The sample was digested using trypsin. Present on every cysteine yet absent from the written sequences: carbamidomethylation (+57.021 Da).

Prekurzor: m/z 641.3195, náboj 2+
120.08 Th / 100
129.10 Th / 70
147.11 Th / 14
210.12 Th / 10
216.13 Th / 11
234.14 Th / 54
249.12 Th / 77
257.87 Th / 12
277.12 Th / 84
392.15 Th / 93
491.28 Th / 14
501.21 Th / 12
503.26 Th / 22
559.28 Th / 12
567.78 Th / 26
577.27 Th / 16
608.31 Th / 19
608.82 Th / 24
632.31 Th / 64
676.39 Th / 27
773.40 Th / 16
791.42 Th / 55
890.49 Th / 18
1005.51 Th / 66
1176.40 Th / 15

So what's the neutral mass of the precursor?
Neutral mass: 1280.624 Da; formula: (m/z − 1.00728) × 2.

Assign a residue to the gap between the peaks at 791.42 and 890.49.
The difference is 99.07, which corresponds to valine (V), residue mass 99.07.

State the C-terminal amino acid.
Lysine, K.

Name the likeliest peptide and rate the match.
- FEDVDGKKESK (prob. 99%)

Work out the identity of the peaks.
120.08 [imm F], 392.15 [b3], 277.12 [b2], 249.12 [a2], 129.10 [y1-H2O], 1005.51 [y9], 632.31 [precursor-H2O 2+], 791.42 [y7], 234.14 [y2], 676.39 [y6], 567.78 [y10 2+], 503.26 [y9 2+], 890.49 [y8], 773.40 [y7-H2O], 147.11 [y1], 491.28 [y4], 216.13 [y2-H2O]

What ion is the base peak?
The ion observed at m/z 120.08 is imm F. It represents the immonium ion of phenylalanine.

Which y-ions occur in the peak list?
y1, y2, y4, y6, y7, y8, y9 and y10.

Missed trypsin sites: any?
2 missed, following K7 and K8.